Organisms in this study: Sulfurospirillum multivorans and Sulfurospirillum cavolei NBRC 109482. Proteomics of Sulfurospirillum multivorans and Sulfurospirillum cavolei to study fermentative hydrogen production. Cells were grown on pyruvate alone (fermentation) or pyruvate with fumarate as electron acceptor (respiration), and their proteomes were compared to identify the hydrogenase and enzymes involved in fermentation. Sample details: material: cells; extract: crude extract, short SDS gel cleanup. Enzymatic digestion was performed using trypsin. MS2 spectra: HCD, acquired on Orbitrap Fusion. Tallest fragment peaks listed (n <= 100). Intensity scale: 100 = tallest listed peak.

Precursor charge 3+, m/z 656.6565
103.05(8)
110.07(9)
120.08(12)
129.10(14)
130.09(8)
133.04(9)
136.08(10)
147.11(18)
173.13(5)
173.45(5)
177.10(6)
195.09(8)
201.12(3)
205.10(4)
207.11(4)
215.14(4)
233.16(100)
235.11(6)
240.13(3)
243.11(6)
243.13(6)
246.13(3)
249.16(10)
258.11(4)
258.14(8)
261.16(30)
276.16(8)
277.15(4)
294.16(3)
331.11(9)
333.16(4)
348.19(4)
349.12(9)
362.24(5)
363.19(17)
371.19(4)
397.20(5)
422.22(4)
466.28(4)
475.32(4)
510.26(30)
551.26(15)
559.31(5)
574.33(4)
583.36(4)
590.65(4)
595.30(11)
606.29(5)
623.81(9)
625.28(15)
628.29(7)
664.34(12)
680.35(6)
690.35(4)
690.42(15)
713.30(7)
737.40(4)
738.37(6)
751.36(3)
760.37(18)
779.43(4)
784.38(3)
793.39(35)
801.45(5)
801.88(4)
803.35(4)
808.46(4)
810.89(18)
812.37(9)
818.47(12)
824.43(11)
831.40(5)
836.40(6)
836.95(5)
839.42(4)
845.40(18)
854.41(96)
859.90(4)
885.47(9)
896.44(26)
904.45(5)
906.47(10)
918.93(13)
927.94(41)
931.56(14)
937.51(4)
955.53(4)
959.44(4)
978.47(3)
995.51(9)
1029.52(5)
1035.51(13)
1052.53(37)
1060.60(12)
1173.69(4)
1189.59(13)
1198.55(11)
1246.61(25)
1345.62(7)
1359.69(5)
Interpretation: IFSTC(+57.02)IGHGVGTIDFSEK [99%]
Chemical formula: C87H134N22O28S | Theoretical neutral mass: 1966.9459 Da | Mass error: +0.9 ppm | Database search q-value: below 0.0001 | Observed mass: 1966.948 Da
Assignments: y1 147.11; y2 276.16; y3 363.19; y4 510.26; y5 625.28; y6 738.37; y7 839.42; y8 896.44; y9 995.51; y10 1052.53; y11 1189.59; y11^2 595.30; y12 1246.61; y12^2 623.81; y13 1359.69; y13^2 680.35; y14^2 760.37; y15^2 810.89; y16^2 854.41; y17^2 927.94; b2 261.16; b3 348.19; y1-H2O 129.10; y1-NH3 130.09; y2-H2O 258.14; y10-NH3 1035.51; y14-H2O^2 751.36; y15-H2O^2 801.88; y16-H2O^2 845.40; y17-H2O^2 918.93; a2 233.16; int. FS-CO 207.11; int. TI 215.14; int. FS 235.11; int. STC(+57.02)-H2O 331.11; int. STC(+57.02) 349.12; imm(H) 110.07; imm(F) 120.08; imm(C(cam)) 133.04
Apparently also in the isolation window: HGVQELEIELQSQLSKK (3+), giving b2 195.09; b3 294.16; y3 362.24; b4 422.22; y4 475.32; b5 551.26; b6 664.34; y6 690.42; b7 793.39; y7 818.47; b8 906.47; y8 931.56; y9 1060.60; y10 1173.69